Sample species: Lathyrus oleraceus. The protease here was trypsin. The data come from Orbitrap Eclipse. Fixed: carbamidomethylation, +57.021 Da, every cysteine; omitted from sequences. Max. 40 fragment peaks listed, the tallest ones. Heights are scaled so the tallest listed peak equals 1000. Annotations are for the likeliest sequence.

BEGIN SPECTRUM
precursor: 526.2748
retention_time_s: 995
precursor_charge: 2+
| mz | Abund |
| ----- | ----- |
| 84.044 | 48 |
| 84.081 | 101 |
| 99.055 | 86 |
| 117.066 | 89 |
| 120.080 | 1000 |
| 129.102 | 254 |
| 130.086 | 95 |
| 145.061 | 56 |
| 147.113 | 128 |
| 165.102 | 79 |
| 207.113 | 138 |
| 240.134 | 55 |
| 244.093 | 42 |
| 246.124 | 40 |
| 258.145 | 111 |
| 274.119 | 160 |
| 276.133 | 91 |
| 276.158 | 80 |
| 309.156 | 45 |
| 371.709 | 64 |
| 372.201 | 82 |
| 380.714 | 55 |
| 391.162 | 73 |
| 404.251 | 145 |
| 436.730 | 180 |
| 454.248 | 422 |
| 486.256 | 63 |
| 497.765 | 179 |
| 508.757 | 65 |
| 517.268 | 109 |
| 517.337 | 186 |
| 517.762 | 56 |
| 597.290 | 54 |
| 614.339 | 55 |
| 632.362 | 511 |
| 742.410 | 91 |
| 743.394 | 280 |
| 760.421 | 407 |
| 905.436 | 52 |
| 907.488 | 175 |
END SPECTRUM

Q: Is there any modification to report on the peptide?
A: Modifications to report: none.

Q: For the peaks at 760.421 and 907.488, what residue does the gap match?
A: Spacing 147.067 -> phenylalanine (F), residue mass 147.068.

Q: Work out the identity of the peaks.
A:
- 147.11: y1 +K
- 276.16: y2 +E
- 404.25: y3 +K
- 517.34: y4 +L
- 632.36: y5 +D
- 760.42: y6 +Q
- 380.71: y6(2+)
- 907.49: y7 +F
- 454.25: y7(2+)
- 497.77: y8(2+) +S
- 145.06: b2 +GS
- 905.44: b8
- 129.10: y1-H2O
- 130.09: y1-NH3
- 258.15: y2-H2O
- 742.41: y6-H2O
- 743.39: y6-NH3
- 371.71: y6-H2O(2+)
- 372.20: y6-NH3(2+)
- 274.12: b3-H2O
- 117.07: a2
- 517.27: precursor-H2O(2+)
- 517.76: precursor-NH3(2+)
- 244.09: int. QD
- 276.13: int. FQ
- 391.16: int. FQD
- 486.26: int. DLKE
- 84.04: immonium E-H2O
- 84.08: immonium K-NH3
- 120.08: immonium F

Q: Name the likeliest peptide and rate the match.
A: GSFQDLKEK
Certainty: 0.99

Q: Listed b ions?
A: b2 and b8.

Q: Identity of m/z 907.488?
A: The peak at m/z 907.488 comes from y7, that is, the last 7 residues (FQDLKEK), charge 1+.

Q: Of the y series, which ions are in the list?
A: y1, y2, y3, y4, y5, y6, y7 and y8.

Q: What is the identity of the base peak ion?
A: m/z: 120.080 | Ion: immonium F | Description: the immonium ion of phenylalanine